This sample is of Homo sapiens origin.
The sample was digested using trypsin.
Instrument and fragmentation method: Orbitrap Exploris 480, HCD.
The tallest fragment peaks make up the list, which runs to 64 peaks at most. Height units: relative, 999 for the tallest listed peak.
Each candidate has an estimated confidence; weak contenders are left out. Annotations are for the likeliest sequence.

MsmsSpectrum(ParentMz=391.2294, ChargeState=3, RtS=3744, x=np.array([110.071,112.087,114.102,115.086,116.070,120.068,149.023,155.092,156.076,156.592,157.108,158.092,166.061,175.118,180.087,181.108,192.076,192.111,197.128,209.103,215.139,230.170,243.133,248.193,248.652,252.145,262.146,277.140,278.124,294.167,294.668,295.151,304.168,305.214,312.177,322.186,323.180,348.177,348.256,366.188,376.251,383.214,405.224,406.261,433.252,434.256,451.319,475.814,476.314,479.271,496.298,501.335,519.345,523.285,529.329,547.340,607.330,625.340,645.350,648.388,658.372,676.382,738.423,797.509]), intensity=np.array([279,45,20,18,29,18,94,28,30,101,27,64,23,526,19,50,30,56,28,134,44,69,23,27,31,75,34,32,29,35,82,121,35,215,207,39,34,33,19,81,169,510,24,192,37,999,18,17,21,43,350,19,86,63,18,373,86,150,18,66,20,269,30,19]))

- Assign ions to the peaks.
  y1 = 175.118 | y2 = 312.177 | y2^2 = 156.592 | y3 = 383.214 | y3^2 = 192.111 | y4 = 496.298 | y4^2 = 248.652 | y5 = 625.340 | y6 = 738.423 | b1 = 434.256 | b2 = 547.340 | b3 = 676.382 | y1-H2O = 157.108 | y1-NH3 = 158.092 | y2-H2O = 294.167 | y2-NH3 = 295.151 | y3-NH3 = 366.188 | y4-NH3 = 479.271 | y5-H2O = 607.330 | y5-H2O^2 = 304.168 | b2-H2O = 529.329 | b3-H2O = 658.372 | a1 = 406.261 | a2 = 519.345 | a3 = 648.388 | internal-AH-CO = 181.108 | internal-AH = 209.103 | internal-LE-CO = 215.139 | internal-LE = 243.133 | internal-LAH = 322.186 | imm(H) = 110.071 | imm(R-NH3) = 112.087 | tag ion = 305.214

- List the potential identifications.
  (tmtpro)-ELELAHR, very strong, 99%